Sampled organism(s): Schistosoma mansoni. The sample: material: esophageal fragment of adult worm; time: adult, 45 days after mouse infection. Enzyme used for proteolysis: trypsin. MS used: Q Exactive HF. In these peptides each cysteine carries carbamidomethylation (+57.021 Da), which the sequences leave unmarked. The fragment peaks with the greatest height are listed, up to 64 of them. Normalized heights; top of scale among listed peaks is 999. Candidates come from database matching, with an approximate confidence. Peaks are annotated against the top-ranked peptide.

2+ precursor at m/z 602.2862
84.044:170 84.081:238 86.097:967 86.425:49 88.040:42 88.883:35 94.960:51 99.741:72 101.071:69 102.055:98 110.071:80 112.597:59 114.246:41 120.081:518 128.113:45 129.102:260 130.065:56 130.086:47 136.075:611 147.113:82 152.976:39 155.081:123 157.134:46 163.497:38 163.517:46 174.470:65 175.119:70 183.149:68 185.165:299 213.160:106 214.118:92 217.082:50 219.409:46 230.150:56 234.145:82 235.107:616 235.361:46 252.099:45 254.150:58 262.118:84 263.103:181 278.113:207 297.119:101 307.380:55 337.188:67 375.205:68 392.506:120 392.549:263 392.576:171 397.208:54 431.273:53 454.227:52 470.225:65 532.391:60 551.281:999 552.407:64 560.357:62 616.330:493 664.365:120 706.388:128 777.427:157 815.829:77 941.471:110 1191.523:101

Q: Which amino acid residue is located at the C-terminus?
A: Lysine (K).

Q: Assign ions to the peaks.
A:
m/z 84.08: immonium K-17
m/z 86.10: immonium L/I
m/z 88.04: a1
m/z 120.08: immonium F
m/z 129.10: y1-18
m/z 130.09: y1-17
m/z 136.08: immonium Y
m/z 147.11: y1
m/z 155.08: internal PG
m/z 234.15: y2
m/z 235.11: a2
m/z 263.10: b2
m/z 278.11: internal YN
m/z 397.21: y3
m/z 454.23: y4
m/z 551.28: y5
m/z 664.37: y6
m/z 941.47: y8

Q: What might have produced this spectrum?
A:
- DFYNLPGYSK, 0.99

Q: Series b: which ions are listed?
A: b2.

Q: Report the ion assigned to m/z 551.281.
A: m/z: 551.281 | Ion: y5 | Description: the last 5 residues (PGYSK), charge 1+

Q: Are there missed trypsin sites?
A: No.

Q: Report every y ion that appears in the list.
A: y1, y2, y3, y4, y5, y6 and y8.